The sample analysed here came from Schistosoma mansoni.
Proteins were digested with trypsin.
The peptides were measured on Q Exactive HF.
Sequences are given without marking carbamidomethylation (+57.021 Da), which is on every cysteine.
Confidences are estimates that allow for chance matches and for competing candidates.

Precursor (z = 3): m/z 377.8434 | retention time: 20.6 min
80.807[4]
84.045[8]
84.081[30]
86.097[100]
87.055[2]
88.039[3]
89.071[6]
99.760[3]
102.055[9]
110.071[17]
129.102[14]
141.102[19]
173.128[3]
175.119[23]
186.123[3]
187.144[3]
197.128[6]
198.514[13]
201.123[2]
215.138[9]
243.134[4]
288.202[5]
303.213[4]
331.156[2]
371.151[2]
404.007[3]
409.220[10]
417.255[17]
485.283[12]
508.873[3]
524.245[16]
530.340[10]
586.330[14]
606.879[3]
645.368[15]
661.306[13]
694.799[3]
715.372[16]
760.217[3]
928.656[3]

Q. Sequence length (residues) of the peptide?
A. Peptide length = 9 residues.

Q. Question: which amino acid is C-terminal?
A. Residue: arginine (R).

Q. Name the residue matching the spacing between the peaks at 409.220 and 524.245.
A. The interval measures 115.025 and matches aspartate (D), residue mass 115.027.

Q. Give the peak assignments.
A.
175.119	y1 +R
409.220	y3 +SF
524.245	y4 +D
661.306	y5 +H
331.156	y5 2+
243.134	b2 +LE
215.138	a2
84.045	immonium E-H2O
86.097	immonium L/I
87.055	immonium N
88.039	immonium D
102.055	immonium E
110.071	immonium H

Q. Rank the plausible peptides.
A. LENNHDSFR
Est. probability: 99%
Next best: nothing close

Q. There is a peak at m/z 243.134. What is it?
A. At m/z 243.134: b2, corresponding to the first 2 residues (LE), charge 1+.

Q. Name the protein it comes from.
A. SH2 domain-containing protein (A0A5K4FAP3), residues 983 to 991; number of other genes with the same peptide: 1.